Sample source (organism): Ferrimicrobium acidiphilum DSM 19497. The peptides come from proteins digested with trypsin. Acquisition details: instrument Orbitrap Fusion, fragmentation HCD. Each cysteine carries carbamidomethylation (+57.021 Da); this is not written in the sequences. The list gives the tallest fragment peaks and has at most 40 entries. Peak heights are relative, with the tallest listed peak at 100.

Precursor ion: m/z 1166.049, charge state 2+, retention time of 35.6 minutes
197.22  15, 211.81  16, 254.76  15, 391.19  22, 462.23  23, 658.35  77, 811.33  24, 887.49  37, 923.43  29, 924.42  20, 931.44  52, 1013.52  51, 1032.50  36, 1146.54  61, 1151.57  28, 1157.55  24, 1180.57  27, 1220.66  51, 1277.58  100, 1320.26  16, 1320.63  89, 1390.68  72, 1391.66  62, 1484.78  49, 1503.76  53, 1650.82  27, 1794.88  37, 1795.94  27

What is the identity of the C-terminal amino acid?
It is arginine (R).

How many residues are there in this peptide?
It contains 22 residues.

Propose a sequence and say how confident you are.
NTYGTGSFLLMNTGSEPVASER
Assignment confidence: high, 99%

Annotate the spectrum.
y3 391.19, y4 462.23, y6 658.35, b8-NH3 811.33, b9-H2O 923.43, b9-NH3 924.42, y9 931.44, y10 1032.50, y11 1146.54, parent-NH3^2 1157.55, y12 1277.58, y13 1390.68, y14 1503.76, y15 1650.82, y17 1794.88